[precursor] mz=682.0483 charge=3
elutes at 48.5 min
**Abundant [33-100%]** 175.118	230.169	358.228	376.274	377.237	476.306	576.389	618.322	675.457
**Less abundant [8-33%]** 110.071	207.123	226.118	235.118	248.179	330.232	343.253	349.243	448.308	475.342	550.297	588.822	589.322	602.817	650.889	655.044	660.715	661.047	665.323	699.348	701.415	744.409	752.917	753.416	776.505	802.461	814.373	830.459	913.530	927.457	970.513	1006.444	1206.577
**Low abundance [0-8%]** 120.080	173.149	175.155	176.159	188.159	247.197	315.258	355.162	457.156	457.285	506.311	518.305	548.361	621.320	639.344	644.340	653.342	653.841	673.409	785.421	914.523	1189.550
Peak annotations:
y1 +K(tmt): 376.274
y2 +V: 475.342
y3 +T: 576.389
y4 +V: 675.457
y5 +T: 776.505
y6++ +H: 457.285
b1 +(tmt)-F: 377.237
b2 +V: 476.306
b4 +PQ: 701.415
b5 +E: 830.459
b7-CH4SO: 970.513
a1: 349.243
a2: 448.308
a5: 802.461
precursor-CH4SO+++: 660.715
int. PQE: 355.162
imm(H): 110.071
imm(F): 120.080
tag ion: 230.169
precursor-CH4SO+++ 13C: 661.047
Match: (tmt)-FVPQEM(ox)GPHTVTVK(tmt)
Est. probability: 99%
Alternatives: none close
Modified residues: a TMT 6/10/11-plex tag on the N-terminus, oxidation on M6 and a TMT 6/10/11-plex tag on K14; Chemical formula: C87[13C]8H152N20[15N]2O25S; Precursor error: +0.1 ppm; Matched intensity: 46%; Backbone bonds with an ion: 10 of 13; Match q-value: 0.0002; Observed mass: 2043.123 Da; Residues the ladder does not order: P3-Q4, M6-P8

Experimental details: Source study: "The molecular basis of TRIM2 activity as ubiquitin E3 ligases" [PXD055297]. Species listed for the study: Homo sapiens and Mus musculus. Recorded for this sample: method: TMT isobaric labelling, high pH reversed-phase fractionation, nanoLC-MS/MS DDA; fraction: fraction 3. The proteins were cleaved with trypsin. Fragmentation | HCD.